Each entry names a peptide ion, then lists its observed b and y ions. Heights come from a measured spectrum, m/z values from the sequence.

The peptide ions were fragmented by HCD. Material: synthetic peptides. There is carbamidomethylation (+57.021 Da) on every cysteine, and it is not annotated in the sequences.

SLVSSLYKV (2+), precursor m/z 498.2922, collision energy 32
118.086 <44> y1
201.123 <999> b2
246.181 <420> y2
300.192 <110> b3
387.224 <88> b4
398.234 <12> y7^2+
409.245 <264> y3
439.753 <5> b8^2+
474.256 <8> b5
587.340 <7> b6
609.361 <205> y5
696.393 <808> y6
795.461 <842> y7
908.545 <17> y8

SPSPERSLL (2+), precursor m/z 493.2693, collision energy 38
132.102 <77> y1
185.092 <504> b2
245.186 <9> y2
272.124 <81> b3
327.664 <13> b6^2+
357.711 <214> y6^2+
371.180 <4> b7^2+
401.227 <10> y7^2+
449.753 <31> y8^2+
488.319 <100> y4
617.362 <137> y5
654.321 <15> b6
714.414 <999> y6
741.353 <20> b7
801.446 <742> y7
854.437 <10> b8
898.499 <49> y8

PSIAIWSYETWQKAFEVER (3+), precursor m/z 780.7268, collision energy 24
175.119 <159> y1
185.092 <235> b2
298.176 <283> b3
369.213 <460> b4
482.297 <395> b5
647.333 <79> y10^2+
668.377 <102> b6
750.378 <176> y6
755.409 <123> b7
793.386 <212> y12^2+
836.902 <409> y13^2+
878.473 <136> y7
929.942 <807> y14^2+
986.484 <433> y15^2+
1006.532 <166> y8
1022.002 <999> y16^2+
1078.544 <307> y17^2+
1122.060 <177> y18^2+